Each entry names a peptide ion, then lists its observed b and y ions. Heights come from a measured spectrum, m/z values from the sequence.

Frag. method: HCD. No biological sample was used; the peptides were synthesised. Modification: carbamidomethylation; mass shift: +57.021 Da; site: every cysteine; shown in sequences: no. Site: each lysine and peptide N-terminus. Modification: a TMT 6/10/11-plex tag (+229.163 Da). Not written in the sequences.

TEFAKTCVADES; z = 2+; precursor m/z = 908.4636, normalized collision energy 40
1485.709: 10 y11
1356.667: 30 y10
1296.702: 20 b7
1209.598: 70 y9
1138.561: 100 y8
1035.624: 40 b5
855.942: 50 b11(2+)
791.421: 430 b10(2+)
733.908: 120 b9(2+)
698.389: 190 b8(2+)
678.366: 460 b4
648.855: 600 b7(2+)
607.329: 560 b3
568.839: 200 b6(2+)
460.260: 1000 b2
331.218: 520 b1
235.092: 10 y2
106.050: 20 y1

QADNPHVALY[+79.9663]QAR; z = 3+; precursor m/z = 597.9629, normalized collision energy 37
1248.589: 20 y10
1134.546: 30 y9
1037.493: 70 y8
900.434: 460 y7
892.447: 30 b6
809.385: 20 b12(2+)
801.365: 670 y6
773.866: 30 b11(2+)
755.389: 70 b5
730.328: 170 y5
717.830: 20 y12(2+)
709.837: 30 b10(2+)
658.336: 1000 b4
624.798: 80 y10(2+)
617.244: 80 y4
588.322: 50 b9(2+)
567.776: 70 y9(2+)
544.293: 350 b3
531.780: 100 b8(2+)
519.250: 60 y8(2+)
496.262: 110 b7(2+)
446.727: 330 b6(2+)
429.266: 40 b2
374.215: 30 y3
358.229: 60 b1
246.156: 60 y2
175.119: 190 y1

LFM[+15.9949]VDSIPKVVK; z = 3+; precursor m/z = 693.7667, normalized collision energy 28
851.453: 14 b5
672.437: 1000 y8(2+)
614.923: 87 y7(2+)
514.865: 116 y5(2+)
343.254: 14 b1

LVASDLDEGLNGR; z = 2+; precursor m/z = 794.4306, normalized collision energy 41
1245.607: 140 y12
1146.539: 140 y11
1129.594: 130 b9
1075.501: 80 y10
1072.572: 60 b8
988.469: 60 y9
943.530: 330 b7
873.442: 470 y8
828.503: 90 b6
760.358: 90 y7
715.419: 630 b5
645.331: 980 y6
600.392: 110 b4
516.289: 580 y5
513.360: 260 b3
459.267: 50 y4
442.323: 510 b2
346.183: 100 y3
343.254: 1000 b1
232.140: 150 y2
175.119: 360 y1

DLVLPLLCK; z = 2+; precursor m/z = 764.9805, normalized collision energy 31
1184.764: 100 y8
1153.685: 30 b8
1071.680: 140 y7
993.655: 70 b7
972.611: 380 y6
880.570: 80 b6
859.527: 1000 y5
767.486: 20 b5
762.474: 40 y4
670.434: 750 b4
649.390: 100 y3
557.350: 600 b3
536.306: 150 y2
486.809: 20 y6(2+)
458.281: 270 b2
376.276: 90 y1
345.197: 210 b1

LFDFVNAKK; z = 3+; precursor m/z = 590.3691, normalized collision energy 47
1036.567: 60 b7
1017.682: 40 y5
965.529: 110 b6
918.614: 110 y4
851.486: 150 b5
804.571: 60 y3
752.418: 250 b4
733.534: 70 y2
713.927: 70 y8(2+)
640.392: 70 y7(2+)
605.350: 1000 b3
582.879: 100 y6(2+)
509.345: 60 y5(2+)
490.323: 150 b2
459.810: 70 y4(2+)
402.789: 70 y3(2+)
376.276: 550 y1
343.254: 560 b1

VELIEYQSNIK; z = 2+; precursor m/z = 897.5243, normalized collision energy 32
1465.810: 370 y10
1418.773: 200 b10
1336.767: 250 y9
1305.689: 240 b9
1223.683: 390 y8
1191.646: 130 b8
1110.599: 660 y7
1104.614: 320 b7
981.557: 640 y6
976.555: 360 b6
818.493: 370 y5
813.492: 880 b5
690.435: 540 y4
684.449: 730 b4
603.403: 240 y3
571.365: 960 b3
489.360: 290 y2
458.281: 1000 b2
376.276: 920 y1
329.239: 550 b1

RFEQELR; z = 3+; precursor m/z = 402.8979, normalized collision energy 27
821.415: 30 y6
674.347: 20 y5
662.382: 20 b3
545.304: 150 y4
516.787: 250 b6(2+)
460.245: 1000 b5(2+)
417.246: 130 y3
395.724: 150 b4(2+)
331.695: 160 b3(2+)
288.203: 540 y2
267.173: 20 b2(2+)
193.639: 50 b1(2+)
175.119: 210 y1

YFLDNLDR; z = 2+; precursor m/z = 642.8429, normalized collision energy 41
995.540: 10 b6
892.452: 90 y7
882.456: 160 b5
768.413: 400 b4
745.384: 50 y6
653.386: 130 b3
632.300: 60 y5
540.302: 350 b2
517.273: 560 y4
403.230: 40 y3
393.234: 350 b1
290.146: 60 y2
175.119: 1000 y1

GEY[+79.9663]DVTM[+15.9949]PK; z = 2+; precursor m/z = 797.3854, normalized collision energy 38
1121.442: 50 b7
974.407: 180 b6
873.359: 260 b5
820.480: 60 y5
774.291: 760 b4
721.412: 50 y4
659.264: 60 b3
620.364: 70 y3
473.328: 1000 y2
416.234: 220 b2
376.276: 190 y1
287.192: 140 b1

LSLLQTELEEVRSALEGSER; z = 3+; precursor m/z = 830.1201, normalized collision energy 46
1127.687: 20 b8
1014.603: 90 b7
885.561: 70 b6
848.411: 220 y8
802.400: 20 y14(2+)
784.513: 210 b5
761.379: 100 y7
737.878: 40 y13(2+)
690.342: 80 y6
656.454: 540 b4
616.815: 40 y11(2+)
577.258: 110 y5
552.294: 140 y10(2+)
543.370: 1000 b3
502.760: 30 y9(2+)
448.215: 600 y4
430.286: 950 b2
391.194: 60 y3
343.254: 570 b1
304.162: 90 y2
175.119: 980 y1

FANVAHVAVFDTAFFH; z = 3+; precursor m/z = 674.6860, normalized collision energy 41
968.552: 10 b7
869.483: 50 b6
732.424: 950 b5
700.880: 40 b11(2+)
661.387: 510 b4
643.366: 20 b10(2+)
622.298: 20 y5
569.832: 100 b9(2+)
562.319: 560 b3
520.298: 330 b8(2+)
484.779: 250 b7(2+)
450.214: 60 y3
448.276: 110 b2
435.245: 630 b6(2+)
377.239: 90 b1
303.145: 250 y2
156.077: 1000 y1